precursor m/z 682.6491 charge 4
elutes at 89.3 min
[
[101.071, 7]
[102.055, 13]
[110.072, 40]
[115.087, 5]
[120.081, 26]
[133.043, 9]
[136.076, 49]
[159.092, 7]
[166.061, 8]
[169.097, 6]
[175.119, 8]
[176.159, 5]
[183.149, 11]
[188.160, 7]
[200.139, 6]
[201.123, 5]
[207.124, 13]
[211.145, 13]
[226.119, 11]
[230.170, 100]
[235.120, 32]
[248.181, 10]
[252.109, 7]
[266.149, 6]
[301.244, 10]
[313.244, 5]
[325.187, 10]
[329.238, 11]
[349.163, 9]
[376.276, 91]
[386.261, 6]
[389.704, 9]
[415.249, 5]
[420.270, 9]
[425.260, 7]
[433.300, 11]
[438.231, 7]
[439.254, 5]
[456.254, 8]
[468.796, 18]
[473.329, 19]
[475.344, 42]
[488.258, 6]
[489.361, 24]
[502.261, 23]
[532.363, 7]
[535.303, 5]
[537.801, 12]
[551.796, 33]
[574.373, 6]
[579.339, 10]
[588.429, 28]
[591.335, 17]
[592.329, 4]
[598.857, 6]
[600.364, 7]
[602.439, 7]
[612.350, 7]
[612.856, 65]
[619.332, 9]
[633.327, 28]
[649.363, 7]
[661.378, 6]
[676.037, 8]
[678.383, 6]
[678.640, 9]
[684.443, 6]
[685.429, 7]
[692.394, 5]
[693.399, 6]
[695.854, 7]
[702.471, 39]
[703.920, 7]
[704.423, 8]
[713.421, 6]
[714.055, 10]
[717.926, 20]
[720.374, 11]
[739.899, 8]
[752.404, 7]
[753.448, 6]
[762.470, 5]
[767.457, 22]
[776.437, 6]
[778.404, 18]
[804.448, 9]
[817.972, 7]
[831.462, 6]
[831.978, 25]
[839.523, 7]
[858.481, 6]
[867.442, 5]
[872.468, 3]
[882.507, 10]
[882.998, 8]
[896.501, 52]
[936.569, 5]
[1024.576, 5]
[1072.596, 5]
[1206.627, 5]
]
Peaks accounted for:
- cleaved tag, 230.170
- y1, 376.276
- b6++, 612.856
- b11++, 896.501
- y2, 475.344
- imm(H), 110.072
- y4, 702.471
- int(PH), 235.120
- y3, 588.429
- imm(F), 120.081
- b10++, 831.978
- b9++, 767.457
- b8++, 717.926
- y6++, 468.796
- b3, 591.335
- int(PH-CO), 207.124
- int(PL), 211.145
- imm(E), 102.055
- b4, 720.374
- b1, 329.238
- int(PL-CO), 183.149
- b14+++, 714.055
- a1, 301.244
- y5++, 420.270
- int(PHN), 349.163
- b13+++, 676.037
- y10++ M+1, 704.423
- y10++, 703.920
- int(HN), 252.109
- y5, 839.523
- b7++, 661.378
- precursor-NH3++++, 678.383
- b5, 867.442
- int(PLVE), 439.254
Best candidate: (+229.16)-VFDEFK(+229.16)PLVEEPHNLVK(+229.16) [near certain, 99%]
PTMs: a TMT 6/10/11-plex tag on the N-terminus, a TMT 6/10/11-plex tag on K6 and a TMT 6/10/11-plex tag on K17 | Monoisotopic mass: 2726.5616 Da | Matched intensity: 57% | Backbone bonds with an ion: 15 of 16 | Organism: Felis catus

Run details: Organism: Felis catus. The study looks for serum protein biomarkers of feline primary cardiomyopathy with congestive heart failure. Serum from cats with cardiomyopathy and congestive heart failure, cats with asymptomatic cardiomyopathy and healthy cats was compared by TMT-based quantitative proteomics. Each run is a TMT sixplex pool of five samples plus a pooled internal standard. Sample details: material: serum. Digest: trypsin. Data were collected on Q Exactive.